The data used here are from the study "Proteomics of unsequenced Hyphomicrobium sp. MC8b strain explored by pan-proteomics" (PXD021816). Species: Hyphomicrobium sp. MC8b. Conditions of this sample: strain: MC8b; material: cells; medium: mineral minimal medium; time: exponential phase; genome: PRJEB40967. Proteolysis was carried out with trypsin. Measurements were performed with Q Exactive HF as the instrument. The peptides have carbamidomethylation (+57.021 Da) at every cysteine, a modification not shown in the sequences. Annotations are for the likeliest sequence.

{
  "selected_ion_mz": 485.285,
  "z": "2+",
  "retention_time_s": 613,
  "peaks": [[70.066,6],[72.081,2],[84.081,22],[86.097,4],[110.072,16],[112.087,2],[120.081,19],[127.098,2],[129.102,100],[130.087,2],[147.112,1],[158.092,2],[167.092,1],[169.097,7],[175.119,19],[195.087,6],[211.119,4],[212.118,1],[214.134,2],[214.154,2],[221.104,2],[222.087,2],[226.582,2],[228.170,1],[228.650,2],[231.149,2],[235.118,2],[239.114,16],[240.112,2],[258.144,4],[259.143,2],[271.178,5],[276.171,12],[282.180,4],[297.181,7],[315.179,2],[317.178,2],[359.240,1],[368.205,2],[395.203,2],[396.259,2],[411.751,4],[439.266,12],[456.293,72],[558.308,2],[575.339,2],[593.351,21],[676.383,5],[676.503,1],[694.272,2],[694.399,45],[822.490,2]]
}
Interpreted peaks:
mz,ion
70.066,immonium P
84.081,immonium K-NH3
86.097,immonium L/I
110.072,immonium H
112.087,immonium R-NH3
120.081,immonium F
158.092,y1-NH3
169.097,int. PA
175.119,y1
211.119,int. TH-CO
221.104,int. TH-H2O
228.650,y4(2+)
235.118,int. HP
239.114,int. TH
259.143,b2-NH3
271.178,y2-NH3
276.171,b2
282.180,int. PAI
297.181,y5(2+)
359.240,y3
411.751,y7(2+)
439.266,y4-NH3
456.293,y4
593.351,y5
676.383,y6-H2O
694.399,y6
822.490,y7
Candidate sequences:
* FKTHPAIR (0.99)
Modifications: none
Calculated mass: 968.5556 Da
Share of listed intensity explained: 68%
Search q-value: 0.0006
Source protein: Electron transfer flavoprotein-ubiquinone oxidoreductase (SAMN04488557_2849, A0A1I7NQA5)
Location: 289-296
Measured neutral mass: 968.555 Da
Residues whose order the peaks leave open: A6-I7